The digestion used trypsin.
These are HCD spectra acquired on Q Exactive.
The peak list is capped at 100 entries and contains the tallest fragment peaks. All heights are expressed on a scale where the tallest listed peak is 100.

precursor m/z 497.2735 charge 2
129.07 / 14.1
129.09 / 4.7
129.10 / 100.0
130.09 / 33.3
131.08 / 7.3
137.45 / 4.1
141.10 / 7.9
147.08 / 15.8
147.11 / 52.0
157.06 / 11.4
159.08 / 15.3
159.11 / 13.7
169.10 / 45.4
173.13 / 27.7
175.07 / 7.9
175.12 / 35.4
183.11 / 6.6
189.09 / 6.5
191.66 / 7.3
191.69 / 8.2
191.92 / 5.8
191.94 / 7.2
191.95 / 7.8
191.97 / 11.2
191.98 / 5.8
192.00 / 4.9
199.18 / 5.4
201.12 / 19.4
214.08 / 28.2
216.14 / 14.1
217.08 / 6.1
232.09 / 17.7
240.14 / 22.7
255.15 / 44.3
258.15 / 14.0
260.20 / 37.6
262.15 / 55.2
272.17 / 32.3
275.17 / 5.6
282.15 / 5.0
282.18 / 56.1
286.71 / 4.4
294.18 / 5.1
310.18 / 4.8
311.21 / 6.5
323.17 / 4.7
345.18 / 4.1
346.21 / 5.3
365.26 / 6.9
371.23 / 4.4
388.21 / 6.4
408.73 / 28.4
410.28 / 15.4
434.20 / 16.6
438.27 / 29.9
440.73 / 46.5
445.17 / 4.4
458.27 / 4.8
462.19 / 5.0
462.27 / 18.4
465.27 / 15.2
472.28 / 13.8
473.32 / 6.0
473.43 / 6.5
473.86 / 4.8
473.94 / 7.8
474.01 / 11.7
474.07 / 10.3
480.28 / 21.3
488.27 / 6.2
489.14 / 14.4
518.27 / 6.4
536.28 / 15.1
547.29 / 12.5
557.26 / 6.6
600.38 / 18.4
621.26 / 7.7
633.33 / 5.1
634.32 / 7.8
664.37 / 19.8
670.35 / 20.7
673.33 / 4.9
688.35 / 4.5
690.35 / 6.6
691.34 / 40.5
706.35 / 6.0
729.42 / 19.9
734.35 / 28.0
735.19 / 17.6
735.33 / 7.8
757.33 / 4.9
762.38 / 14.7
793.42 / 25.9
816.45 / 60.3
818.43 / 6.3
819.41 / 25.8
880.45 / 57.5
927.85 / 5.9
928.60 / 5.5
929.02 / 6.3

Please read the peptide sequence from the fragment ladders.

Precursor neutral mass is 992.532 Da (m/z 497.2735, charge state 2+).

y series read C-terminus first; origin at water plus a proton (19.018):
y1 147.11: +128.09 = K
y2 260.20: +113.09 = L/I
y4 536.28: +276.08 = a gap that may be E + M(+15.99) (this step gives no order)
y5 664.37: +128.09 = K
y6 793.42: +129.05 = E
y7 880.45: +87.03 = S
Gap from the last y ion to MH+: 113.09 = L/I

The b series goes from the N-terminus, and its starting value is a proton (1.007):
b2 201.12: +200.11 = a gap that may be L/I + S, or T + V (this step gives no order)
b4 458.27: +257.15 = a gap that may be E + K, or R + T (this step gives no order)
b6 734.35: +276.08 = a gap that may be E + M(+15.99) (this step gives no order)
Interval from the last b ion to the full peptide (MH+ less H2O): 241.18 = a gap that may be K + L/I (this step gives no order)

Putting the steps together: LSEK[276.08 Da]LK. This is not a full sequence. Any L could be I.

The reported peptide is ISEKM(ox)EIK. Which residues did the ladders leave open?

The gap of 276.08 is M(ox)E, calculated 276.078.
Whole peptide: calculated 992.521 Da, measured 992.532.

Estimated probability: 0.99
Identified fragments: 129.10 y1-H2O; 130.09 y1-NH3; 147.11 y1; 173.13 a2; 183.11 b2-H2O; 201.12 b2; 260.20 y2; 371.23 y3-H2O; 388.21 y6-H2O^2; 408.73 y7-CH4SO^2; 440.73 y7^2; 458.27 b4; 465.27 precursor-CH4SO^2; 472.28 y4-CH4SO; 488.27 precursor-H2O^2; 518.27 y4-H2O; 536.28 y4; 600.38 y5-CH4SO; 664.37 y5; 670.35 b6-CH4SO; 706.35 a6; 729.42 y6-CH4SO; 734.35 b6; 793.42 y6; 816.45 y7-CH4SO; 880.45 y7